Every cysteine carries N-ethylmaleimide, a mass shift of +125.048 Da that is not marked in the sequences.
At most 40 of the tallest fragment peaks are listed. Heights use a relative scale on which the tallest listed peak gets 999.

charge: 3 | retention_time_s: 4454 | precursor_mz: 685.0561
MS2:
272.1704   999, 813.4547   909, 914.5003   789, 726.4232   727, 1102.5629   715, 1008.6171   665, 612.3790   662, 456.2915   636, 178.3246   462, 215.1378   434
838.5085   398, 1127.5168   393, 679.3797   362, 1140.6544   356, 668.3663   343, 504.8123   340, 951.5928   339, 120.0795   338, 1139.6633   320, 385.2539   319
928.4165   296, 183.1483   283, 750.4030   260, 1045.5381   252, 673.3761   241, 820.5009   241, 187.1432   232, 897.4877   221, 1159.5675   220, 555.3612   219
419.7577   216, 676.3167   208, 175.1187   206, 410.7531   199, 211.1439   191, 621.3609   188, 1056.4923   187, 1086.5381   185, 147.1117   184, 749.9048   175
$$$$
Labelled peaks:
175.1187 y_1
272.1704 y_2
385.2539 y_3
456.2915 y_4
555.3612 y_5
612.3790 y_6
726.4232 y_7
813.4547 y_8
914.5003 y_9
1045.5381 y_10
1102.5629 y_11
838.5085 b_8
419.7577 b_8^2
951.5928 b_9
1008.6171 b_10
504.8123 b_10^2
1139.6633 b_11
749.9048 b_15^2
750.4030 y_15-NH3^2
820.5009 b_8-H2O
410.7531 b_8-H2O^2
679.3797 precursor-NH3^3
183.1483 internal LP-CO
187.1432 internal LT-CO
211.1439 internal LP
215.1378 internal LT
Interpretation: LGRLPLTSLGMTSNGVALPR
Probability: 99%
Alternative assignments: none in contention
Mods: none; Elemental formula: C89H157N27O26S; Precursor mass error: -2.4 ppm; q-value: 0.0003; Order not fixed by the main ion series: L1-S8

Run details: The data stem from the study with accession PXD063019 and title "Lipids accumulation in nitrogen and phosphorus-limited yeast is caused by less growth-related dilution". Species listed for the study: Yarrowia lipolytica and Rhodotorula toruloides. enzyme=trypsin. Frag. method: HCD.